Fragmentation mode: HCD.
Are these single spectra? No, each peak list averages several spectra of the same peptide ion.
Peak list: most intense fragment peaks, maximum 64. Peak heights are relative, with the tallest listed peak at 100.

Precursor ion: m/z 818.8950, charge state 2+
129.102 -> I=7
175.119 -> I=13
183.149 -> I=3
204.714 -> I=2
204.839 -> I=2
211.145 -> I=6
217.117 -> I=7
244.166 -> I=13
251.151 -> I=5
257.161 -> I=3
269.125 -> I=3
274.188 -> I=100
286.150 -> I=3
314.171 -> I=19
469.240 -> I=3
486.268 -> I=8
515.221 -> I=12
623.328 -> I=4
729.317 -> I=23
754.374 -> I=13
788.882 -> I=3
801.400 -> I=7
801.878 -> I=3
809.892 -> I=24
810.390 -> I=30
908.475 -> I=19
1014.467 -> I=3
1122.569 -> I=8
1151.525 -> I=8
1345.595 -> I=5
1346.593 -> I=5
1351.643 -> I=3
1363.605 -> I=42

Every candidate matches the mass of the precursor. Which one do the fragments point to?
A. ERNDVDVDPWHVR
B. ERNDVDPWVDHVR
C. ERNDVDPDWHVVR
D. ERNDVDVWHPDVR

Which one? D, ERNDVDVWHPDVR.

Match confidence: 99%
Peaks accounted for:
274.188 → y2
1363.605 → b11
810.390 → precursor-NH3^2
809.892 → precursor-H2O^2
729.317 → b6
908.475 → y7
314.171 → internal VDV
175.119 → y1
754.374 → y12^2
515.221 → b4
486.268 → y4
1122.569 → y9
1151.525 → b9
1346.593 → b11-H2O iso1
1345.595 → b11-H2O
623.328 → y5
1014.467 → b8
1351.643 → y11
269.125 → b2-NH3
469.240 → y4-NH3
257.161 → y2-NH3
286.150 → b2